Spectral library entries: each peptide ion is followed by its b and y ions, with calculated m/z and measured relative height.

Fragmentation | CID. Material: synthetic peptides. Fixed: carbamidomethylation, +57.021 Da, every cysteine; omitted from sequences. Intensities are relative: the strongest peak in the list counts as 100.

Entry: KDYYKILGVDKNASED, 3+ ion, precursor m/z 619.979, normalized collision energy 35
865.4176 | 100 "y15(2+)"
934.4113 | 35 "y9"
798.4250 | 30 "b14(2+)"
598.3215 | 25 "b10(2+)"
570.2559 | 22 "b4"
754.9090 | 19 "b13(2+)"
778.3214 | 19 "y7"
862.9464 | 19 "b15(2+)"
807.9041 | 17 "y14(2+)"
462.7631 | 13 "b7(2+)"
540.8080 | 12 "b9(2+)"
524.2513 | 11 "y10(2+)"
663.2944 | 11 "y6"
698.3508 | 11 "b5"
811.4349 | 11 "b6"
580.7933 | 10 "y11(2+)"
877.3898 | 10 "y8"
1047.4952 | 9 "y10"
535.1995 | 7 "y5"
719.3904 | 6 "b12(2+)"
389.6643 | 5 "y7(2+)"
439.1985 | 5 "y8(2+)"
406.2211 | 4 "b6(2+)"
407.1925 | 4 "b3"
491.2738 | 4 "b8(2+)"
726.3724 | 4 "y13(2+)"
244.1292 | 3 "b2"
350.1194 | 3 "y3"
421.1565 | 3 "y4"
644.8408 | 3 "y12(2+)"
924.5189 | 3 "b7"
263.0874 | 2 "y2"
332.1508 | 1 "y6(2+)"
981.5404 | 1 "b8"
1160.5793 | 1 "y11"

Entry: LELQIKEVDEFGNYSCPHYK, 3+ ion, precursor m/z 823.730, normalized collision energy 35
791.3505 | 100 "y6"
954.4138 | 23 "y7"
1068.4568 | 23 "y8"
1125.4781 | 23 "y9"
544.2878 | 21 "y4"
758.3881 | 21 "b13(2+)"
1114.0281 | 21 "y18(2+)"
839.9198 | 19 "b14(2+)"
563.2427 | 16 "y9(2+)"
1080.5070 | 16 "b18(2+)"
701.2982 | 14 "y11(2+)"
704.3185 | 14 "y5"
993.4567 | 14 "y16(2+)"
1057.4860 | 14 "y17(2+)"
1162.0386 | 14 "b19(2+)"
1197.6361 | 14 "b10"
936.9147 | 12 "y15(2+)"
963.4511 | 12 "b16(2+)"
484.2766 | 9 "b4"
597.3607 | 9 "b5"
636.7770 | 9 "y10(2+)"
725.4556 | 9 "b6"
953.5666 | 9 "b8"
447.2350 | 7 "y3"
534.8004 | 7 "b9(2+)"
599.3217 | 7 "b10(2+)"
883.4358 | 7 "b15(2+)"
1344.7046 | 7 "b11"
243.1339 | 5 "b2"
310.1761 | 5 "y2"
477.2870 | 5 "b8(2+)"
1178.5493 | 5 "y19(2+)"
1401.7261 | 5 "b12"
672.8559 | 2 "b11(2+)"
854.4982 | 2 "b7"
1011.9775 | 2 "b17(2+)"
1272.5466 | 2 "y10"

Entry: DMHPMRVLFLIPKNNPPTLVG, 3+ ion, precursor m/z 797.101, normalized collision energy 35
677.3621 | 100 "b11(2+)"
620.8201 | 49 "b10(2+)"
1036.5786 | 36 "y10"
1108.0975 | 24 "b19(2+)"
903.9789 | 23 "b15(2+)"
583.3450 | 10 "y6"
1051.5555 | 10 "b18(2+)"
564.2781 | 8 "b9(2+)"
1353.7170 | 8 "b11"
1003.5846 | 7 "y18(2+)"
518.7929 | 6 "y10(2+)"
768.3280 | 4 "b6"
952.5053 | 4 "b16(2+)"
1240.6329 | 4 "b10"
384.1336 | 3 "b3"
490.7439 | 3 "b8(2+)"
725.8885 | 3 "b12(2+)"
481.1864 | 2 "b4"
575.3350 | 2 "y11(2+)"
612.2269 | 2 "b5"
697.3879 | 2 "y7"
705.4112 | 2 "y13(2+)"
846.9575 | 2 "b14(2+)"
980.4805 | 2 "b8"
1127.5488 | 2 "b9"
1149.6626 | 2 "y11"
384.6676 | 1 "b6(2+)"
486.2922 | 1 "y5"
631.8770 | 1 "y12(2+)"